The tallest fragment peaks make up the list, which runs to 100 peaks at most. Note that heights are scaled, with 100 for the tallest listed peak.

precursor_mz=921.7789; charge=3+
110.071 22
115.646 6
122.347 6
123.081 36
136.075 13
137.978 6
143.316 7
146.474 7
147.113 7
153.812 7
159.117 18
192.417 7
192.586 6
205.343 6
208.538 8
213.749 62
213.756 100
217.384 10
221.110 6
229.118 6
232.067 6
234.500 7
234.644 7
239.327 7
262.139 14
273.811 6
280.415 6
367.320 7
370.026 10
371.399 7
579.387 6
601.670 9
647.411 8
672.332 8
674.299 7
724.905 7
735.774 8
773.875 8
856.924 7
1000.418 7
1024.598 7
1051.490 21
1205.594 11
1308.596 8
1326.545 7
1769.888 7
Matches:
  VEPGRFYEINHLDAAPEDSYVVDK | highly likely, 90%
Modifications: none; Molecular formula: C124H183N31O41; Theoretical neutral mass: 2762.3188 Da; Precursor mass error: -1.4 ppm; Bonds covered: 6 of 23; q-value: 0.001; Source protein: Large ribosomal subunit protein bL21 (rplU, P74266); Position in protein: 15-38; Species: Synechocystis sp.
Assigned peaks:
immonium H 110.071
y(9) 1051.490
y(2) 262.139
immonium Y 136.075
b(10) 1205.594
y(12) 1308.596
y(1) 147.113
b(15)++ 856.924
b(2) 229.118

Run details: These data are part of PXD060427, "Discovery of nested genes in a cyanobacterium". The sample was sourced from Synechocystis sp. PCC 6803. The study combined ribosome profiling and deep proteomics to identify nested genes in the cyanobacterium Synechocystis sp. PCC 6803. FLAG-tagged proteins, including nested-gene products and their host-gene products, with sfGFP-FLAG as control, were expressed from a rhamnose-inducible plasmid and subjected to anti-FLAG co-immunoprecipitation in triplicate. High-density culture, rhamnose induction 24 h, bead lysis, DDM solubilisation, anti-FLAG M2 co-IP, FLAG peptide elution; Lys-C/trypsin digestion, StageTip cleanup; EASY-nLC 1200 C18 36 min gradient, Q Exactive HF DDA top7 HCD. The protein sample was treated with trypsin for digestion. The mass spectrometer used for acquisition was Q Exactive HF. Fragment m/z values are singly charged equivalents where a charge could be assigned, and as recorded otherwise.